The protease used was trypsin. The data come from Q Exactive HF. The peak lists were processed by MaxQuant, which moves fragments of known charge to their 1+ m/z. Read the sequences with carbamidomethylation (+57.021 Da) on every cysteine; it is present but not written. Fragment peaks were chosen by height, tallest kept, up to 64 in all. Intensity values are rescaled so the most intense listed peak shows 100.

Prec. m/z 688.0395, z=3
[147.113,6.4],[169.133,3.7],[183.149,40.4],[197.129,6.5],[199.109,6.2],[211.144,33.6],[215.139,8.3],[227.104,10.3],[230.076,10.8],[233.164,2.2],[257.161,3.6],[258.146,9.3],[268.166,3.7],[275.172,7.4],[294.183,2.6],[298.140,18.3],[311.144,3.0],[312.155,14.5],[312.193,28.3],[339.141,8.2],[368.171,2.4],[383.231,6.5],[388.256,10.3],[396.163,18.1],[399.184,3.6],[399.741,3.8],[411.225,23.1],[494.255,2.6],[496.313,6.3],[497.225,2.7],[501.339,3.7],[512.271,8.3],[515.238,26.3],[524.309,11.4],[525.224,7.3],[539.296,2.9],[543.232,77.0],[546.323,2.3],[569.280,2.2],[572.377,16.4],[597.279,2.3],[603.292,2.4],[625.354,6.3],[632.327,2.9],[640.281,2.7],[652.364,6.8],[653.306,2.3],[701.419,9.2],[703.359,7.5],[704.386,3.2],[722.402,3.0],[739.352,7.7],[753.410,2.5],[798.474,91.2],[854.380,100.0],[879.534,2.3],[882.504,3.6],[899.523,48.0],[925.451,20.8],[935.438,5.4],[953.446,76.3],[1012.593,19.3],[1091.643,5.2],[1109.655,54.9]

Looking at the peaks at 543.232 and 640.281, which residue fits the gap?
The distance between the peaks is 97.049, which fits the residue mass of proline (P), 97.053.

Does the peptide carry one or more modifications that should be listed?
None.

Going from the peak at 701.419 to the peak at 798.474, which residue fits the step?
With a residue mass of 97.053, proline (P) matches the gap of 97.055.

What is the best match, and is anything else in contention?
#1 SGGHGFPVDVPLTPEALLQK, 99%

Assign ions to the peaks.
m/z 147.113: y1
m/z 169.133: int PV-CO
m/z 183.149: int PL-CO
m/z 197.129: int PV
m/z 199.109: int TP
m/z 211.144: int PL
m/z 215.139: int LT
m/z 227.104: int PE
m/z 257.161: y2-H2O
m/z 258.146: y2-NH3
m/z 275.172: y2
m/z 294.183: int PLT-H2O
m/z 298.140: int PEA
m/z 312.155: int PVD
m/z 312.193: int PLT
m/z 339.141: b4
m/z 368.171: a5
m/z 388.256: y3
m/z 396.163: b5
m/z 399.741: y7++
m/z 411.225: int PVDV
m/z 501.339: y4
m/z 515.238: a6
m/z 524.309: int PEALL
m/z 525.224: b6-H2O
m/z 543.232: b6
m/z 546.323: y10-H2O++
m/z 572.377: y5
m/z 640.281: b7
m/z 652.364: int PEALLQ
m/z 701.419: y6
m/z 739.352: b8
m/z 798.474: y7
m/z 854.380: b9
m/z 882.504: y8-NH3
m/z 899.523: y8
m/z 925.451: a10
m/z 935.438: b10-H2O
m/z 953.446: b10
m/z 1091.643: y10-H2O
m/z 1109.655: y10

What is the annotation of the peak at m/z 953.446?
Assignment for m/z 953.446: b10, i.e. the first 10 residues (SGGHGFPVDV), charge 1+.

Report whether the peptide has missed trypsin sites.
No site was missed.

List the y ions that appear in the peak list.
y1, y2, y3, y4, y5, y6, y7, y8 and y10.